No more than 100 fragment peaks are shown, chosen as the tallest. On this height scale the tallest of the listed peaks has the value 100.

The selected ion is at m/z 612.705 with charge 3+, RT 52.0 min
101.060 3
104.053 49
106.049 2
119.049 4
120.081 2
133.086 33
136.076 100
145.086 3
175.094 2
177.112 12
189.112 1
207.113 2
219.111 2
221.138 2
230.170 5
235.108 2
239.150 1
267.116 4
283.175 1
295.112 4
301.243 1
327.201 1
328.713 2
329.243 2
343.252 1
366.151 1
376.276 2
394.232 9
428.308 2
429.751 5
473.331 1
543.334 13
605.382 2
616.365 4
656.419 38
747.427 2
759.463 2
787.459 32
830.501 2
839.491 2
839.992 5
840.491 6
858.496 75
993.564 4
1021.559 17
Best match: unidentified

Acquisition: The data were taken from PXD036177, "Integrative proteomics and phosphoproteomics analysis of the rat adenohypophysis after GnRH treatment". The sample is from Rattus norvegicus. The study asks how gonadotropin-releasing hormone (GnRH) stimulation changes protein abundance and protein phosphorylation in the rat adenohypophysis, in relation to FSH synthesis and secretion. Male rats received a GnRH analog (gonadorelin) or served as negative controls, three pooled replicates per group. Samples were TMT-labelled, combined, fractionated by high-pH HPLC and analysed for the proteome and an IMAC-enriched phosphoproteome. Sample conditions: material: adenohypophysis; multiplexed conditions: negative control and GnRH (gonadorelin) treated. Peptides were generated by digestion with trypsin. Mass spectrometer: Q Exactive HF. Fragmentation method: HCD.